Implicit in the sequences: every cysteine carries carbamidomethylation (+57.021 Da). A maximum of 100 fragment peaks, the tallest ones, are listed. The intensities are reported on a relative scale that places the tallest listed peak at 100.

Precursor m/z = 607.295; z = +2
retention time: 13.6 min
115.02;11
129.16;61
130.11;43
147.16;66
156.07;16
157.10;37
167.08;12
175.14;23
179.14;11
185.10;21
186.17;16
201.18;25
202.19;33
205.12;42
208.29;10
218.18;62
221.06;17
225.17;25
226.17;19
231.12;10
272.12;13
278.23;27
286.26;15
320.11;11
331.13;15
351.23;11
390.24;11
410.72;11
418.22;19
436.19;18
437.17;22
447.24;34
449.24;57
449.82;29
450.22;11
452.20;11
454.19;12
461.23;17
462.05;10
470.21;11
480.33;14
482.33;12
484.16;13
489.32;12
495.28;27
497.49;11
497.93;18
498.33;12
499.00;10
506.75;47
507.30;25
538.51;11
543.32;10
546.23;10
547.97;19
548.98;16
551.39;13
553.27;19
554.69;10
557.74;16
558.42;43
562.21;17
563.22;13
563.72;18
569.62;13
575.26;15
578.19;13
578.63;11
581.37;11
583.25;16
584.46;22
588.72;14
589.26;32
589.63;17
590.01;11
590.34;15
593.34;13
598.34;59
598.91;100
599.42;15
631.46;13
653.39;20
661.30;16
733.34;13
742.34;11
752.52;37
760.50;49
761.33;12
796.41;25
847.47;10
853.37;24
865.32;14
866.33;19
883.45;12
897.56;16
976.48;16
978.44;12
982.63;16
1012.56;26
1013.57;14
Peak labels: y1 +K at 147.16 | y2 +A at 218.18 | y6 at 631.46 | y7 +E at 760.50 | y8 +H at 897.56 | y8²⁺ at 449.24 | y9 +N[+0.9840] at 1012.56 | y9²⁺ at 506.75 | b2 +SN at 202.19 | b4 +N[+0.9840]H at 454.19 | b5 +E at 583.25 | b7 +NV at 796.41 | b8 +S at 883.45 | y1-H2O at 129.16 | y2-NH3 at 201.18 | b2-NH3 at 185.10 | b4-H2O at 436.19 | b4-NH3 at 437.17 | b9-H2O at 978.44 | prec-H2O²⁺ at 598.34 | y7 iso1 at 761.33 | y9 iso1 at 1013.57
Sequence: SNN[+0.9840]HENVSLAK
Confidence in the match: confident
Formula: C49H80N16O20
Theoretical neutral mass: 1212.5735 Da
Intensity explained: 32%
Bond coverage: 8 of 10
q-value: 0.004
Taxon: Mus musculus
Precursor neutral mass: 1212.575 Da
Residues the ladder does not order: S1-N2, N6-V7

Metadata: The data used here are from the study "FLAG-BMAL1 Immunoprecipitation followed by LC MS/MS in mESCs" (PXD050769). Derived from Mus musculus. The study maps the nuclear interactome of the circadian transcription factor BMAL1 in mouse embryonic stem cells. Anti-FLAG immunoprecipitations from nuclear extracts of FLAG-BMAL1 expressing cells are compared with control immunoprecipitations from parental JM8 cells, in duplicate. The protease used was trypsin. Fragment spectra were generated by HCD and measured on LTQ Orbitrap. Expect fragment mass errors of up to 0.5 m/z.